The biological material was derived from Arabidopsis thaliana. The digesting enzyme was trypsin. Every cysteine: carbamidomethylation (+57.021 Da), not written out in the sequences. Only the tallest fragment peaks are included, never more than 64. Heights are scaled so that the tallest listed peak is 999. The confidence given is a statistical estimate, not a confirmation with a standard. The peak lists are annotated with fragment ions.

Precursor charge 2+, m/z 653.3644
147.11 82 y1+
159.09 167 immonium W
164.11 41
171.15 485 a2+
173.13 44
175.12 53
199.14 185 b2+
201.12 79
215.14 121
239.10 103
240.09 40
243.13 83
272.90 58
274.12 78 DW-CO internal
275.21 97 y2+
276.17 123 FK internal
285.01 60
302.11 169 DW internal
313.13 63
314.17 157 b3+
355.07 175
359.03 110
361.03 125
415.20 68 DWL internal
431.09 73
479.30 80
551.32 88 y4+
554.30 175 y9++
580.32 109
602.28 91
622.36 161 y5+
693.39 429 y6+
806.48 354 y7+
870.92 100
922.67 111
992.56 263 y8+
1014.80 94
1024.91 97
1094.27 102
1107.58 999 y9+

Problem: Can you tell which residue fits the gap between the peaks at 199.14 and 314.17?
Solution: The interval measures 115.03 and matches aspartate (D), residue mass 115.03.

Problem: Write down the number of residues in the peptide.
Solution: Its length is 11 residues.

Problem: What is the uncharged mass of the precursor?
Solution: The m/z less the proton mass (1.00728), all multiplied by 2, is 1304.714 Da.

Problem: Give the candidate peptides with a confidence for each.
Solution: VVDWLAAEFKK
Estimated probability: 99%

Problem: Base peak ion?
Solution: The peak at m/z 1107.58 is assigned to y9+, which represents the last 9 residues (DWLAAEFKK), charge 1+.